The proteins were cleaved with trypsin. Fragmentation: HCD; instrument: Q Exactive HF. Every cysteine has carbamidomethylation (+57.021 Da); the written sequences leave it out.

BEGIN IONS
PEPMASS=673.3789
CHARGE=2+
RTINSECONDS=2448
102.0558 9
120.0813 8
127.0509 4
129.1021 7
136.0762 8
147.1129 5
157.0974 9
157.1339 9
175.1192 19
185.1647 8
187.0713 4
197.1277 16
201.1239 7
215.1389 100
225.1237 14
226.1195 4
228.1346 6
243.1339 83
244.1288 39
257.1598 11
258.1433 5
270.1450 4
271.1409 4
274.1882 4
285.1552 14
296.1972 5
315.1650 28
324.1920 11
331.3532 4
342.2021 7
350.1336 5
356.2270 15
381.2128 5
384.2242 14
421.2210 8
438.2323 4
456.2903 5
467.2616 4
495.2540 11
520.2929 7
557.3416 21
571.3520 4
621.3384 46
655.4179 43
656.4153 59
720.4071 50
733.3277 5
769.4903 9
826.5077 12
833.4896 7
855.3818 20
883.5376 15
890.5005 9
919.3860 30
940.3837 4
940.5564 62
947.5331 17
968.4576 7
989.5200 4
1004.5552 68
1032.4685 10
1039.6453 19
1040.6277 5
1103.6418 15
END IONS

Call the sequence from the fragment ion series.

From precursor m/z 673.3789 and charge 2+, the neutral mass comes to 1344.743 Da.

From the C-terminus, the y series, with water plus one proton (19.018) as its origin:
y1 175.1192: +156.1014 = R
y2 274.1882: +99.0690 = V
y3 421.2210: +147.0328 = M(+15.99)
y4 520.2929: +99.0719 = V
y5 621.3384: +101.0455 = T
y6 720.4071: +99.0687 = V
y7 833.4896: +113.0825 = L/I
y(n) 947.5331: +114.0435 = possibly N, or G + G
y(n) 1004.5552: +57.0221 = G
From the final y ion to the whole peptide (MH+): 341.20 = a stretch of undetermined residues

b series, reading in from the N-terminus, initial value a proton (1.007):
b2 243.1339: +242.1266 = possibly E + L/I, or K + N
b3 342.2021: +99.0682 = V

Sequence with mass gaps: (242.1266 Da)VG(114.0435 Da)LVTVM(ox)VR. Read L as L or I.

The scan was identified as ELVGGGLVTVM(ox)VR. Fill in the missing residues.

EL weighs 242.127, for the gap of 242.1266.
GG weighs 114.043, for the gap of 114.0435.
Total: 1344.744 Da calculated, 1344.743 Da from the precursor.

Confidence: secure
Fragment ions: 215.1389 -> a2+, 243.1339 -> b2+, 1004.5552 -> y10+, 940.5564 -> y10-CH4SO+, 720.4071 -> y6+, 621.3384 -> y5+, 557.3416 -> y5-CH4SO+, 175.1192 -> y1+, 947.5331 -> y9+, 883.5376 -> y9-CH4SO+, 225.1237 -> b2-H2O+, 285.1552 -> internal-GGGL, 495.2540 -> b6-H2O+, 257.1598 -> y2-NH3+, 324.1920 -> b3-H2O+, 769.4903 -> y7-CH4SO+, 102.0558 -> a1+, 157.0974 -> internal-VG, 421.2210 -> y3+, 833.4896 -> y7+, 520.2929 -> y4+, 342.2021 -> b3+, 201.1239 -> internal-VT, 129.1021 -> internal-VG-CO, 228.1346 -> internal-GGL, 456.2903 -> y4-CH4SO+, 381.2128 -> b4-H2O+, 274.1882 -> y2+, 271.1409 -> internal-VGGG, 438.2323 -> b5-H2O+